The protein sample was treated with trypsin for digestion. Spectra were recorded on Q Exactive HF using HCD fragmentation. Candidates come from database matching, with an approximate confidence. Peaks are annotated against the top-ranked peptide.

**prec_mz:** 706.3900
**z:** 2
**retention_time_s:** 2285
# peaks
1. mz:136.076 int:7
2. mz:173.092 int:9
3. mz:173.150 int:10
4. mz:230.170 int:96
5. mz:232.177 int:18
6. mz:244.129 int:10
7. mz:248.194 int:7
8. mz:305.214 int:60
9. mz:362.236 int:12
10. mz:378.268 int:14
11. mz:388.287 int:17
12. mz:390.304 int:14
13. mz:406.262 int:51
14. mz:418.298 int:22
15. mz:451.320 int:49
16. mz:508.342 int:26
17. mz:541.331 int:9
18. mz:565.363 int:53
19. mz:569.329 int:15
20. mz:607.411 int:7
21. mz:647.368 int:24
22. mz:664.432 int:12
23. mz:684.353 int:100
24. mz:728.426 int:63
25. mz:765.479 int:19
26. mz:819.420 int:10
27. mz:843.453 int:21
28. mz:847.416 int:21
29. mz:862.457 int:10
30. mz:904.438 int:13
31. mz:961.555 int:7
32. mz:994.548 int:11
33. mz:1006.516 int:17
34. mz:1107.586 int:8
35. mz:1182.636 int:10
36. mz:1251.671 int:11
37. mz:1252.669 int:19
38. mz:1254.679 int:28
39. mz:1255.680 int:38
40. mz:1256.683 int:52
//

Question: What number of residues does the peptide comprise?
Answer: 7 residues in total.

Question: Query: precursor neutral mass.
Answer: Applying (m/z − 1.00728) × 2 yields 1410.765 Da.

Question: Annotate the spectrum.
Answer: 451.320 = y1 | 508.342 = y2 | 565.363 = y3 | 728.426 = y4 | 843.453 = y5 | 1006.516 = y6 | 406.262 = b1 | 569.329 = b2 | 684.353 = b3 | 847.416 = b4 | 904.438 = b5 | 378.268 = a1 | 541.331 = a2 | 819.420 = a4 | 136.076 = imm. Y | 305.214 = intact tag

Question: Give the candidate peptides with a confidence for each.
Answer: {"[+304.2071]-TYDYGGK[+304.2071]": "99%"}

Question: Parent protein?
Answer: ATP synthase subunit beta-1, mitochondrial (At5g08670, P83483), residues 74 to 80; the same sequence is also encoded elsewhere (other genes: 7).

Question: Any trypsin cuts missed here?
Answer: Missed cleavages: none.